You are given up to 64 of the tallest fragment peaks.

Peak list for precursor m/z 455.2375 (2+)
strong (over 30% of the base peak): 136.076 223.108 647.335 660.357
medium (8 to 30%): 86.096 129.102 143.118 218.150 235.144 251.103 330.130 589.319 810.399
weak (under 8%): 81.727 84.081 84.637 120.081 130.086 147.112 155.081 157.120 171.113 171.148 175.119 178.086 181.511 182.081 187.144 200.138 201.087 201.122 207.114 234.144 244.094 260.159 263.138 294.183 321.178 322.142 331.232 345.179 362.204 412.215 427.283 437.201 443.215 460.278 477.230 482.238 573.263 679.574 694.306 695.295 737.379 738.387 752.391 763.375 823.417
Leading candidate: VYGLDQSK - confident, 99%
Calculated mass: 908.4603 Da
Bond coverage: 6 of 7
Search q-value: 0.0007
From protein: Heterogeneous nuclear ribonucleoprotein L (HNRNPL, P14866)
Precursor neutral mass: 908.460 Da
Termini: one end was not made by the enzyme
Residues the ladder does not order: G3-L4
Peak assignments: 136.076 [imm(Y)] | 647.335 [y6] | 235.144 [a2] | 810.399 [y7] | 129.102 [y1-H2O] | 86.096 [imm(L/I)] | 147.112 [y1] | 477.230 [y4] | 234.144 [y2] | 130.086 [y1-NH3] | 362.204 [y3] | 84.081 [imm(K-NH3)] | 345.179 [y3-NH3] | 263.138 [b2]

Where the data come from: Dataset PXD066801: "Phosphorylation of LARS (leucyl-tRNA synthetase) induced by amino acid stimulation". The material is from Homo sapiens. Sample conditions: strain: HEK293T; material: cells; genotype: overexpression of FLAG-tagged LARS; extract: anti-FLAG affinity purification, in-gel digest of LARS band. The peptides result from digestion with trypsin. Spectra were acquired on Orbitrap Eclipse.